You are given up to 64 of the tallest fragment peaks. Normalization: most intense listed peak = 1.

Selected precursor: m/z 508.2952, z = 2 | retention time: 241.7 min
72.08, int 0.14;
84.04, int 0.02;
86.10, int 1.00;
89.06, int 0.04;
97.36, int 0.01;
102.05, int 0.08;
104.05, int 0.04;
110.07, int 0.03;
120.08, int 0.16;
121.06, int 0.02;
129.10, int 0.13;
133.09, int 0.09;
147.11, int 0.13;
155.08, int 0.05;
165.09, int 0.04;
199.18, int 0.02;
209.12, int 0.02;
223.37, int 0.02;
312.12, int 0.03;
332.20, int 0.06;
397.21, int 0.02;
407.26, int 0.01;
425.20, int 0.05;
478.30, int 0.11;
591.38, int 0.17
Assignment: (pyro)-QAEILAFIK [very high, 99%]
PTMs: cyclisation to pyroglutamate on the N-terminus
Precursor error: +0.9 ppm
Order taken from the database: Q1-E3, F7-I8
Peak labels: a1 (84.04), Imm-L/I (86.10), Imm-E (102.05), Imm-F (120.08), y1-H2O (129.10), y1 (147.11), a2 (155.08), b3 (312.12), int LAF (332.20), a4 (397.21), y3 (407.26), b4 (425.20), y4 (478.30), y5 (591.38)

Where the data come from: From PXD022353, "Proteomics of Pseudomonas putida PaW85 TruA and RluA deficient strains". Material from Pseudomonas putida KT2440 was analysed. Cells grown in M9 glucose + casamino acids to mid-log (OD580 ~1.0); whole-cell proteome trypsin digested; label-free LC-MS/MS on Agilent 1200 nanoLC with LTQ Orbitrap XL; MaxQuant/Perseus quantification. The peptides come from proteins digested with trypsin. The peptides were measured on LTQ Orbitrap XL.